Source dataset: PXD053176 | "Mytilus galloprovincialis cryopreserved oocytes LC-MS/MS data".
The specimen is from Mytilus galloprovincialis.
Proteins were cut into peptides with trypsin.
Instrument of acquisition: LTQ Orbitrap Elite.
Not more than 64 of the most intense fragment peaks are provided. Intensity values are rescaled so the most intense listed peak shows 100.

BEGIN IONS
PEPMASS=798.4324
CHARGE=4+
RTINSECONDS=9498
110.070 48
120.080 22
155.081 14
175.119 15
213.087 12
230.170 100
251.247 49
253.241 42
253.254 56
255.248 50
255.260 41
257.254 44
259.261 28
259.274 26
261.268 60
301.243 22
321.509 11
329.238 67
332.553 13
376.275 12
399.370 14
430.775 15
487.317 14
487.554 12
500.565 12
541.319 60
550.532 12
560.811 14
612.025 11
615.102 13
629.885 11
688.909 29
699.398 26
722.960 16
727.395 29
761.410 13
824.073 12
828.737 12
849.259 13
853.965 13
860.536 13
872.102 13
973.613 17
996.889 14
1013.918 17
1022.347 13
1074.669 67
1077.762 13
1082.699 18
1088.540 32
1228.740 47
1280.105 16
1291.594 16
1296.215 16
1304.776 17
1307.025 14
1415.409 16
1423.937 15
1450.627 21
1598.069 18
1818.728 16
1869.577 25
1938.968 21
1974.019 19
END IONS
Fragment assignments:
120.080,imm F
175.119,y(1)
230.170,whole tag
430.775,b(4) 2+
487.317,b(5) 2+
860.536,b(4)
973.613,b(5)
1074.669,b(6)
1088.540,y(10)
1228.740,b(8)
Peptide: (tmt)-K(tmt)MAALTPGFSGADIANVC(cam)NEAALIAAR
Estimated confidence: toss-up, 60%
Alternatives: other [toss-up, 40%]